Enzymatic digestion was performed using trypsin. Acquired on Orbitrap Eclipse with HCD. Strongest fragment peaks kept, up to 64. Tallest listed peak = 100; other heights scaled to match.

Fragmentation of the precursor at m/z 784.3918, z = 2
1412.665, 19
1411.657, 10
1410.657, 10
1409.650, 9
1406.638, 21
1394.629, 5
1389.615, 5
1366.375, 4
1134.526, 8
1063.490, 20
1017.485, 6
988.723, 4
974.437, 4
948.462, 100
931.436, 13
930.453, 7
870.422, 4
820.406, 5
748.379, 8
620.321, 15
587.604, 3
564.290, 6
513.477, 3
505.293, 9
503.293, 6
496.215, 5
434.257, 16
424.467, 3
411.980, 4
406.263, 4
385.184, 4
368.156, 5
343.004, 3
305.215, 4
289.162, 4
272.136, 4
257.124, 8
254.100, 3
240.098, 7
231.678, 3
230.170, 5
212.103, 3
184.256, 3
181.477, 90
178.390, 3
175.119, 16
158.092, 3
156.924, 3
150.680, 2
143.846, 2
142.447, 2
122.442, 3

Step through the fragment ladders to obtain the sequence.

The 2+ precursor at m/z 784.3918 corresponds to a neutral mass of 1566.769 Da.

In the y series, reading runs from the C-terminus and begins at water plus a proton (19.018):
y1 175.119: +156.101 = R
y2 289.162: +114.043 = N
y4 564.290: +275.128 = maybe F + Q; order not shown
y6 820.406: +256.116 = tentatively Q + Q
y7 948.462: +128.056 = Q
y8 1063.490: +115.028 = tentatively D
y9 1134.526: +71.036 = A
Delta (MH+ - last y): 433.25 = E with the terminal +304.21

Beginning at a proton (1.007), read the b ions from the N-terminus:
b1 434.257: +433.250 = E with the terminal +304.21
b2 505.293: +71.036 = A
b3 620.321: +115.028 = tentatively D
b4 748.379: +128.058 = Q

That gives (tmtpro)-EA{115.028}Q{256.116}{275.128}NR; these steps do not settle the rest.

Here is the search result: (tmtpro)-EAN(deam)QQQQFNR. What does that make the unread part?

- N(deam): calculated 115.027, observed 115.028
- QQ: calculated 256.117, observed 256.116
- QF: calculated 275.127, observed 275.128
Peptide mass: 1566.771 Da (calculated).

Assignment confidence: 99%
Fragment matches: {"175.119": "y1", "289.162": "y2", "564.290": "y4", "820.406": "y6", "948.462": "y7", "1063.490": "y8", "1134.526": "y9", "434.257": "b1", "505.293": "b2", "620.321": "b3", "748.379": "b4", "158.092": "y1-NH3", "272.136": "y2-NH3", "931.436": "y7-NH3", "406.263": "a1", "257.124": "internal QQ", "385.184": "internal QQQ", "305.215": "whole tag"}